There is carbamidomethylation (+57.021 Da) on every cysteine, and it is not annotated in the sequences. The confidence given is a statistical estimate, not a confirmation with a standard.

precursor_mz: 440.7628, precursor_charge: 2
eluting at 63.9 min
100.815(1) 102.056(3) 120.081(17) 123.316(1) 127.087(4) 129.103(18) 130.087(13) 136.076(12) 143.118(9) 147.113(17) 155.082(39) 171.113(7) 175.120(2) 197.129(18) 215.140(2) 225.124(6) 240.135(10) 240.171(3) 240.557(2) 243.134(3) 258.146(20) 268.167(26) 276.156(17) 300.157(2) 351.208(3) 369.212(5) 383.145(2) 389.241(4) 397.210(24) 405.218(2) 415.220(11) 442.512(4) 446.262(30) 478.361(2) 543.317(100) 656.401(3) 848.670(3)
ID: (pyro)-QLIPGLEK
Confidence: near certain
Modifications: cyclisation to pyroglutamate on the N-terminus
Molecular formula: C41H69N9O12
Share of listed intensity explained: 82%
Backbone bonds with an ion: 6 of 7
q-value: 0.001
From protein: Peptidyl-prolyl cis-trans isomerase (HMPREF9195_02203, A0AA87TE00)
Residues the ladder does not order: Q1-L2
Matched peaks: 102.056 is immonium E | 127.087 is PG-CO internal | 129.103 is y1-H2O | 130.087 is y1-NH3 | 143.118 is GL-CO internal | 147.113 is y1 | 155.082 is PG internal | 171.113 is GL internal | 197.129 is a2 | 215.140 is LE-CO internal | 225.124 is b2 | 243.134 is LE internal | 258.146 is y2-H2O | 268.167 is IPG internal | 276.156 is y2 | 300.157 is GLE internal | 389.241 is y3 | 397.210 is PGLE internal | 446.262 is y4 | 543.317 is y5 | 656.401 is y6

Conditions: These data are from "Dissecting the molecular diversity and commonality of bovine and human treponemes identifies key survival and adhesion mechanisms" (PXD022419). Conditions of this sample: organism: Treponema sp. T19; material: cell pellet. Digestion enzyme: trypsin. What were the spectra measured on? Q Exactive.